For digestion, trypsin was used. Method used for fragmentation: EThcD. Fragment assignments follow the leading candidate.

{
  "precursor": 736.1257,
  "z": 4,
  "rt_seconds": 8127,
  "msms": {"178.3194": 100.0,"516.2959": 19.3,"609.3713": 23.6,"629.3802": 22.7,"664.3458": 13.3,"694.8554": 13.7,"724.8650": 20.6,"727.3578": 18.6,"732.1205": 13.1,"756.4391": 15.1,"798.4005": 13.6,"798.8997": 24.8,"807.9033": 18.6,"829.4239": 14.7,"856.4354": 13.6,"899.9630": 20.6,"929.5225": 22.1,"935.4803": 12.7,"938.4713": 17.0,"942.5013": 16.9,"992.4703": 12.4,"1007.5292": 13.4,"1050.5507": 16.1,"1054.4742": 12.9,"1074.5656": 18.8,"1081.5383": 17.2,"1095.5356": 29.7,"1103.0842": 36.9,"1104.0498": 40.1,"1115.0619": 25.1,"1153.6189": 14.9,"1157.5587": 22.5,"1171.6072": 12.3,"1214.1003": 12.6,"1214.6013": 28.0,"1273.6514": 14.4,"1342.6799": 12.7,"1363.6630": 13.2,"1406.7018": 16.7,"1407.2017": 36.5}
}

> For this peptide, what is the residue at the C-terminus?
Lysine, i.e. K.

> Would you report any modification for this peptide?
Yes (carbamidomethylation on C10).

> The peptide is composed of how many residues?
Residue count: 27.

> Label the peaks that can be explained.
* 694.8554 = y12(2+)
* 807.9033 = y14(2+)
* 899.9630 = y16(2+)
* 935.4803 = y17(2+)
* 856.4354 = z15(2+)
* 1157.5587 = z21(2+)
* 1214.1003 = z22(2+)
* 1363.6630 = z25(2+)
* 1214.6013 = b12
* 664.3458 = b13(2+)
* 516.2959 = c5
* 629.3802 = c6
* 929.5225 = c9
* 829.4239 = c16(2+)
* 942.5013 = c18(2+)
* 1050.5507 = c20(2+)
* 1115.0619 = c21(2+)
* 1171.6072 = c22(2+)
* 1273.6514 = c24(2+)
* 1406.7018 = c26(2+)
* 798.8997 = y14-H2O(2+)
* 1407.2017 = c26(2+) 13C

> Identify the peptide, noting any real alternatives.
AKAPMISVNC[Carbamidomethyl]AAIPESLIESELFGHEK (confident, 99%)